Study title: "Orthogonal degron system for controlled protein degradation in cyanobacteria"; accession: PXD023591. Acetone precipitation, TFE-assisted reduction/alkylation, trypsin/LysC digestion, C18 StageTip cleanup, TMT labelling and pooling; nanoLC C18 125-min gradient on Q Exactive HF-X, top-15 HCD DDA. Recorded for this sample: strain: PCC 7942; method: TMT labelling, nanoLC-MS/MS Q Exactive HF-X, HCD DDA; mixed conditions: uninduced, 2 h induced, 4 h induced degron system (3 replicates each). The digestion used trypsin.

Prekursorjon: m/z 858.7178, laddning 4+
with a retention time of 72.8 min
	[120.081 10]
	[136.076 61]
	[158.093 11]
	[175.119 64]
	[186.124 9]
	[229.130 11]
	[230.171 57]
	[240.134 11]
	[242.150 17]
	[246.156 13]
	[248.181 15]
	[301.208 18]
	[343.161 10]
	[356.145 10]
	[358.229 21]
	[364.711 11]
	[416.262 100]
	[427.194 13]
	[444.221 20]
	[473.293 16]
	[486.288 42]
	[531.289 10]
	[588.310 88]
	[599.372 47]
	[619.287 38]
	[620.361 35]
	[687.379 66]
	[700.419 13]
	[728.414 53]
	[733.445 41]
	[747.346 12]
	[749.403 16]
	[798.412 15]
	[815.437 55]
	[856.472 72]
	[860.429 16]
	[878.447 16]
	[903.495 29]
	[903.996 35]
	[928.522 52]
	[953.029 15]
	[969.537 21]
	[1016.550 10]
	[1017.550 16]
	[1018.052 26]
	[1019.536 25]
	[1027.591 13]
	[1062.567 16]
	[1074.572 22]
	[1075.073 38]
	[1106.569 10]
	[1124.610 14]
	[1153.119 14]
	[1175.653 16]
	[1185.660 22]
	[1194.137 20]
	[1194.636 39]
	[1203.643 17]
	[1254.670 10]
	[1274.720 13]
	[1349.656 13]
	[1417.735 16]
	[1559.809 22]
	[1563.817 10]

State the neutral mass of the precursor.
The expression (m/z − 1.00728) × 4 evaluates to 3430.842 Da.

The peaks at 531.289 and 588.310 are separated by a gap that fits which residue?
The spacing comes out at 57.021. That corresponds to glycine (G), residue mass 57.021.

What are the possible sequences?
[TMT6plex]-QQIEQYSQDVK[TMT6plex]VENVGTVLQVGDGIAR (confidence 99%)

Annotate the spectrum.
  136.076 Y immonium
  158.093 y1-NH3
  175.119 y1
  229.130 y2-NH3
  230.171 whole tag
  242.150 int(QI)
  246.156 y2
  343.161 int(QDV)
  358.229 b1
  416.262 y4
  486.288 b2
  531.289 y5
  588.310 y6
  599.372 b3
  687.379 y7
  700.419 a4
  728.414 b4
  798.412 y8-NH3
  815.437 y8
  856.472 b5
  903.495 b11^2
  903.996 b11^2+i
  928.522 y9
  953.029 b12^2
  1017.550 b13^2
  1018.052 b13^2+i
  1019.536 b6
  1027.591 y10
  1074.572 b14^2
  1075.073 b14^2+i
  1106.569 b7
  1185.660 y12
  1194.137 b17-H2O^2
  1194.636 b17-NH3^2
  1349.656 b9
Probable second peptide in the scan: [TMT6plex]-AYGIDEIALVPGDR/2 at m/z 859.47, with y4 444.221, b5 749.403, b6 878.447, y9 969.537, b8 1062.567, b9 1175.653, y12 1254.670, b10 1274.720, y13 1417.735